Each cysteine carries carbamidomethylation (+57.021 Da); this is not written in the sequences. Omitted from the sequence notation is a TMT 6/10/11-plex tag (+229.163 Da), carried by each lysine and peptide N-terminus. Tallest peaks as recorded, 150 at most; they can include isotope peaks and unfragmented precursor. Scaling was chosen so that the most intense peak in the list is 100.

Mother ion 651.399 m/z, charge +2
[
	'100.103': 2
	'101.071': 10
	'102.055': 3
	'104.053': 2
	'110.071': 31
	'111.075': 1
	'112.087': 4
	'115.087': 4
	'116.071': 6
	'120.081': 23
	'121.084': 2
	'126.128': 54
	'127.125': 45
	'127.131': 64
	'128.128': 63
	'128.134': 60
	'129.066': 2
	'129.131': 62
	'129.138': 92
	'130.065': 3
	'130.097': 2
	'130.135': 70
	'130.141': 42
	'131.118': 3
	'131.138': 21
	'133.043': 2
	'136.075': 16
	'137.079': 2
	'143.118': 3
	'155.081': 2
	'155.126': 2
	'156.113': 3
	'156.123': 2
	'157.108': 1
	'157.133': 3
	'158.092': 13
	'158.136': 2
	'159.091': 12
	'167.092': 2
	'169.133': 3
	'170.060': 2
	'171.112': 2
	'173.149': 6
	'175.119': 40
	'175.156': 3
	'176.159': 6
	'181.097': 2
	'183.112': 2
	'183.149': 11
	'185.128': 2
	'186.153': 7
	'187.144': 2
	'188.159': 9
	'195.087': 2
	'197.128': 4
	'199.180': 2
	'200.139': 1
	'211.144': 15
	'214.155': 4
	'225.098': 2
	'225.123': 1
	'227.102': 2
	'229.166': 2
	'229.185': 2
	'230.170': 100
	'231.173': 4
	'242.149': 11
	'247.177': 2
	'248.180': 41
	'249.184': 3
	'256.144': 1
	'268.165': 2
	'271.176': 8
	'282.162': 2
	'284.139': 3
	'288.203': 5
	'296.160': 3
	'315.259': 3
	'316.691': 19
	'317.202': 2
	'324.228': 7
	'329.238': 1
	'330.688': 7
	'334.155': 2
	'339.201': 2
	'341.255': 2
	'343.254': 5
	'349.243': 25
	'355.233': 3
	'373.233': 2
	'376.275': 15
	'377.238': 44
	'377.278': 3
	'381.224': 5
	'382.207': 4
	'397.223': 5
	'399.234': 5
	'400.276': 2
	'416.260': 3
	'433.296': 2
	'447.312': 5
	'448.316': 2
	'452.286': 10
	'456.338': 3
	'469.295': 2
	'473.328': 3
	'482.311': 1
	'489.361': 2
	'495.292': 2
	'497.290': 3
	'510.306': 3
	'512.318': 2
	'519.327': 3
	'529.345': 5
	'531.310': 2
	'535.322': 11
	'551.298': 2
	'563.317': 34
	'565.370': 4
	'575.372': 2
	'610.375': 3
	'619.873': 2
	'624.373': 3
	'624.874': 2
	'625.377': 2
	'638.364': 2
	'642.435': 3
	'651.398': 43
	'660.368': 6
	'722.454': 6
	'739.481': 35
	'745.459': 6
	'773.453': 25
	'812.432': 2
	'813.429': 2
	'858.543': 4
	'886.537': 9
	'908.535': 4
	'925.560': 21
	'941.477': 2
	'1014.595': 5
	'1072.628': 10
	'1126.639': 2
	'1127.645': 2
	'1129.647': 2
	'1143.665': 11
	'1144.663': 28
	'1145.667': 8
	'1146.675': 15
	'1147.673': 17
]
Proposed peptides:
  FWPIIQIR (secure, 99%)
PTMs: only the fixed ones
Monoisotopic mass: 1300.7859 Da
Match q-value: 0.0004
Order not shown by the fragments: none
Peak assignments: cleaved tag 230.170, tag reporter 129.138, tag reporter 130.135, tag reporter 127.131, tag reporter 128.128, tag reporter 129.131, tag reporter 128.134, tag reporter 126.128, tag reporter 127.125, b1 377.238, parent²⁺ 651.398, tag reporter 130.141, y1 175.119, y6 739.481, b2 563.317, a1 349.243, b4 773.453, F immonium 120.081, tag reporter 131.138, y7 925.560, y1-NH3 158.092, W immonium 159.091, a2 535.322, internal PIIQ 452.286, Q immonium 101.071, b5 886.537, y2-NH3 271.176, internal PII 324.228, a4 745.459, b3 660.368, y6-NH3 722.454, internal WPI 397.223, y3-NH3 399.234, y2 288.203, y4 529.345, b6 1014.595, a5 858.543, cleaved tag 13C 231.173, internal PIIQI 565.370, R-NH3 immonium 112.087, y7-NH3 908.535, y3 416.260, y5 642.435, internal WPII 510.306, internal IIQ 355.233, F immonium 13C 121.084, y4-NH3 512.318, y1-H2O 157.108

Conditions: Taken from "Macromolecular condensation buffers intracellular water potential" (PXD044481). Taxonomy: Mus musculus. Sample conditions: material: primary lung fibroblasts; tmt channels: control, hypoosmotic, hyperosmotic, low temperature, high temperature (duplicates) mixed in one run. Peptides were generated by digestion with trypsin. Instrument = Q Exactive; fragmentation = HCD.